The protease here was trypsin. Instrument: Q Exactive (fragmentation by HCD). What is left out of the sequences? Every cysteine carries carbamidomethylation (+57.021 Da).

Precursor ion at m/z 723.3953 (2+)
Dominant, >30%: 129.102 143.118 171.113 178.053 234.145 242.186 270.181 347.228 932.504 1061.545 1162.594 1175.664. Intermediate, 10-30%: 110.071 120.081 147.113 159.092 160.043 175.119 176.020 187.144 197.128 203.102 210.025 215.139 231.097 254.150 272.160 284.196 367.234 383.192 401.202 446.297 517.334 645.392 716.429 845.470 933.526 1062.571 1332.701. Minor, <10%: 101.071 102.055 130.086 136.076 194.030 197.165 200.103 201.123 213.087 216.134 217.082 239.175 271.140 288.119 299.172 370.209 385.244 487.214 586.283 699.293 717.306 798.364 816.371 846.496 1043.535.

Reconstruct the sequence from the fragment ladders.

Precursor (2+) at m/z 723.3953: neutral mass 1444.776 Da.

From the C-terminus, the y series, with water plus one proton (19.018) as its origin:
y1 147.113: +128.095 = K
y2 234.145: +87.032 = S
y3 347.228: +113.083 = L/I
y4 446.297: +99.069 = V
y5 517.334: +71.037 = A
y6 645.392: +128.058 = Q
y7 716.429: +71.037 = A
y8 845.470: +129.041 = E
y9 932.504: +87.034 = S
y10 1061.545: +129.041 = E
y11 1162.594: +101.049 = T
y13 1332.701: +170.107 = perhaps A + V, or G + L/I (order unknown)
Taking the last y ion from MH+ leaves 113.08 = L/I

b ions in order from the N-terminus, measured from a proton (1.007):
b2 171.113: +170.106 = perhaps A + V, or G + L/I (order unknown)
b3 284.196: +113.083 = L/I
b4 385.244: +101.048 = T

From b 171.113, y 1332.701 and the neutral mass: 57.02 = G

The peptide comes out as IGITESEAQAVLSK, calculated mass 1444.777 Da. These steps cannot tell L from I.

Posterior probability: 0.99
Interpreted peaks: y1+ (147.113), y2+ (234.145), y3+ (347.228), y4+ (446.297), y5+ (517.334), y6+ (645.392), y7+ (716.429), y8+ (845.470), y9+ (932.504), y10+ (1061.545), y11+ (1162.594), y13+ (1332.701), b2+ (171.113), b3+ (284.196), b4+ (385.244), y1-H2O+ (129.102), y1-NH3+ (130.086), y2-H2O+ (216.134), y10-H2O+ (1043.535), b4-H2O+ (367.234), a2+ (143.118), internal IT-CO (187.144), internal IT-H2O (197.128), internal AQ (200.103), internal LS (201.123), internal TE-CO (203.102), internal TE-H2O (213.087), internal IT (215.139), internal ES (217.082), internal TE (231.097), internal GIT-H2O (254.150), internal AQA (271.140), internal GIT (272.160), internal SEA (288.119), internal QAV (299.172), internal AQAV (370.209), internal GITE (401.202), imm. Q (101.071), imm. E (102.055)